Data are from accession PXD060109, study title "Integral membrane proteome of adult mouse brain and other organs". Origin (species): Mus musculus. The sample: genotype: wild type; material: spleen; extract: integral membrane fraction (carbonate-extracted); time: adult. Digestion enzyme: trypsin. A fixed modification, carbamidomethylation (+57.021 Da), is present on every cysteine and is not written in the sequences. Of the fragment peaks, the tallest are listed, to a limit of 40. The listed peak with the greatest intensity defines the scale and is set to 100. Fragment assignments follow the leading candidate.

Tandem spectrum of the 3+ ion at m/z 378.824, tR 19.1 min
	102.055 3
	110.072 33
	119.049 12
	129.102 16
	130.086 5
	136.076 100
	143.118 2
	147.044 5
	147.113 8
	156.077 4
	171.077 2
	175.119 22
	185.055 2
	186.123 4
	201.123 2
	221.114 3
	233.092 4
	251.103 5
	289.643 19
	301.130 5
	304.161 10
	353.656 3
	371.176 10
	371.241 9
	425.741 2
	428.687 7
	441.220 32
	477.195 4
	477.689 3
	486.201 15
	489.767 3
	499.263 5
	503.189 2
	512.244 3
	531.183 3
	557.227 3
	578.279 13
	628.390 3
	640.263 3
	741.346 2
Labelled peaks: y1 (175.119); y2 (304.161); y3 (441.220); y3^2 (221.114); y4 (578.279); y4^2 (289.643); y5 (741.346); y5^2 (371.176); y6^2 (428.687); y7^2 (486.201); y7-18^2 (477.195); y7-17^2 (477.689); a2 (251.103); internal YH (301.130); internal DDYH (531.183); immonium E (102.055); immonium H (110.072); immonium Y (136.076)
Hits:
* YDDYHHER [0.99]
Monoisotopic mass: 1133.4526 Da
Share of listed intensity explained: 74%
Backbone bonds with an ion: 7 of 7
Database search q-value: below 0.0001
Protein match: Splicing factor 1 (Sf1, F6SRV1)
Residues: 132-139
Order not fixed by the main ion series: none